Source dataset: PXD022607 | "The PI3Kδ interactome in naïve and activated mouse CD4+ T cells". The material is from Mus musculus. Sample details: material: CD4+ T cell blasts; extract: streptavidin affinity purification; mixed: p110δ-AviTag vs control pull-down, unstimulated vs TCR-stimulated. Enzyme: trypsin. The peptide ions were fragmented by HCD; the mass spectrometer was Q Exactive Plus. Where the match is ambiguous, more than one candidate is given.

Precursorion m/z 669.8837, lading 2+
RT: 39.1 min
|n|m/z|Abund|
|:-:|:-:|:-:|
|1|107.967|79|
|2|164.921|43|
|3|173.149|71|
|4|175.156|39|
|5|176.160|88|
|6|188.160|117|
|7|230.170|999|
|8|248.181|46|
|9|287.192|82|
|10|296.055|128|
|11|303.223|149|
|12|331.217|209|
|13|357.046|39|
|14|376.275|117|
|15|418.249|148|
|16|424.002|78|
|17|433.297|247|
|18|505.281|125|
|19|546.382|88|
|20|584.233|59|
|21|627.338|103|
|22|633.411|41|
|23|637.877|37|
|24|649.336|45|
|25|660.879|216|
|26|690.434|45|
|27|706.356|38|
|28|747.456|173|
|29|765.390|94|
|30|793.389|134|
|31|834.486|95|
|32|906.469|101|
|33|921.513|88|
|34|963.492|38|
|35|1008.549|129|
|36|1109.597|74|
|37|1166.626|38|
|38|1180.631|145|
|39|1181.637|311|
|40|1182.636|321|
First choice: [TMT6plex]-TSSSGGSLGK[TMT6plex], 99%
Mods: a TMT 6/10/11-plex tag on the N-terminus and a TMT 6/10/11-plex tag on K10
Calculated monoisotopic mass: 1337.7556 Da
Share of listed intensity explained: 64%
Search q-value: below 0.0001
Observed mass: 1337.753 Da
Order not fixed by the main ion series: none
Matched peaks: 230.170 [cleaved tag], 303.223 [a1], 331.217 [b1], 376.275 [y1], 418.249 [b2], 433.297 [y2], 505.281 [b3], 546.382 [y3], 633.411 [y4], 649.336 [b5], 660.879 [parent-H2O^2+], 690.434 [y5], 706.356 [b6], 747.456 [y6], 765.390 [a7], 793.389 [b7], 834.486 [y7], 906.469 [b8], 921.513 [y8], 963.492 [b9], 1008.549 [y9]